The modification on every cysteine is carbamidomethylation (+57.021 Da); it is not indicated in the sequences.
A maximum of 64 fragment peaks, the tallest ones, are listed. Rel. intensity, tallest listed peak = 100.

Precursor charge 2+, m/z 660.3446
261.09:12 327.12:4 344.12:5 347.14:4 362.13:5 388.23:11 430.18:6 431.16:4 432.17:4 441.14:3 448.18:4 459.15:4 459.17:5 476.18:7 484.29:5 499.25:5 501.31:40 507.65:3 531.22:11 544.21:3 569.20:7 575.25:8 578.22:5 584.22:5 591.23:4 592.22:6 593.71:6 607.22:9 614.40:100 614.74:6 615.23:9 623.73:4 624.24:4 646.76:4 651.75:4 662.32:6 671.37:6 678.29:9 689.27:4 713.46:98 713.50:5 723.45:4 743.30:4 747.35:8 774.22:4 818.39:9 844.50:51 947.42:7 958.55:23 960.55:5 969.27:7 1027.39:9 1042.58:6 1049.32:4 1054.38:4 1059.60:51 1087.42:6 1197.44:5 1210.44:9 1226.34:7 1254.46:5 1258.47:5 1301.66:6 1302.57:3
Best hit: METNMVIINVR
P(correct): 0.99
Alternative assignments: nothing close
Elemental formula: C55H98N16O17S2
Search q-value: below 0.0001
Observed mass: 1318.675 Da
Stretches of unproven order: M1-E2, N9-R11
Peaks accounted for: 261.09 (b2), 347.14 (int(TNM)), 388.23 (y3), 448.18 (a4), 459.15 (b4-NH3), 476.18 (b4), 484.29 (y4-NH3), 501.31 (y4), 607.22 (b5), 614.40 (y5), 689.27 (b6-NH3), 713.46 (y6), 844.50 (y7), 958.55 (y8), 1042.58 (y9-NH3), 1059.60 (y9)

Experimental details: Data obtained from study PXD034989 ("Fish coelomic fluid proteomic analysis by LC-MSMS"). Digested with trypsin. Instrument for these spectra: timsTOF Pro.